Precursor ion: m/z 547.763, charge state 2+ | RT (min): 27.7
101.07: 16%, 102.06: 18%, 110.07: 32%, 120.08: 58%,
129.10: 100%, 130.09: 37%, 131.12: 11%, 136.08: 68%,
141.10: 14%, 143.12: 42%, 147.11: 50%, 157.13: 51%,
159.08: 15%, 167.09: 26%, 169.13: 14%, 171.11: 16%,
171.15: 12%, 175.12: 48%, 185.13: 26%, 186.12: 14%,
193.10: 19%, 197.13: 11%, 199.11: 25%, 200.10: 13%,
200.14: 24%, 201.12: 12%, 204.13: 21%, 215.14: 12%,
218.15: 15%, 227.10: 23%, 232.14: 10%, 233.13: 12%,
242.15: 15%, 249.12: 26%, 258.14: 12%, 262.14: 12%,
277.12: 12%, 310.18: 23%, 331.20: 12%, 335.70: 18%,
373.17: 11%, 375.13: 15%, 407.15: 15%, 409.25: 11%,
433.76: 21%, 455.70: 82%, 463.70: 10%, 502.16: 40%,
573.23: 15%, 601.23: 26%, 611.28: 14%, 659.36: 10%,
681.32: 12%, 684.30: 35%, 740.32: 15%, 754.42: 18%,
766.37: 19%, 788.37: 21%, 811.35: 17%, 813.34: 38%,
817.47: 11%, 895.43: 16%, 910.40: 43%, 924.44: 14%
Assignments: {"y1+ +K": 147.11, "y2+ +Y": 310.18, "y3+ +V": 409.25, "y5+ +C(cam)D": 684.30, "y6+ +E": 813.34, "y7+ +P": 910.40, "y7++": 455.70, "b2+ +IA": 185.13, "y1-H2O+": 129.10, "y1-NH3+": 130.09, "a2+": 157.13, "int. C(cam)DV": 375.13, "int. PEC(cam)D": 502.16, "int. PEC(cam)DV": 601.23, "imm E": 102.06, "imm Y": 136.08}
Sequences that fit: {"IAPEC(cam)DVYK": 0.99}
PTMs: carbamidomethylation on C5 | Molecular formula: C48H75N11O16S | Calculated monoisotopic mass: 1093.5114 Da | Bonds covered: 6 of 8 | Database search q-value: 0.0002 | Species: Equus caballus | Residues whose order the peaks leave open: I1-A2, C5-D6

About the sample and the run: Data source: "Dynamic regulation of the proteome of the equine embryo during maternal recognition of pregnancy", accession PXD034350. Organism of origin: Equus caballus. Recorded for this sample: material: embryo (conceptus). Protease: trypsin. Measured on Q Exactive HF (HCD).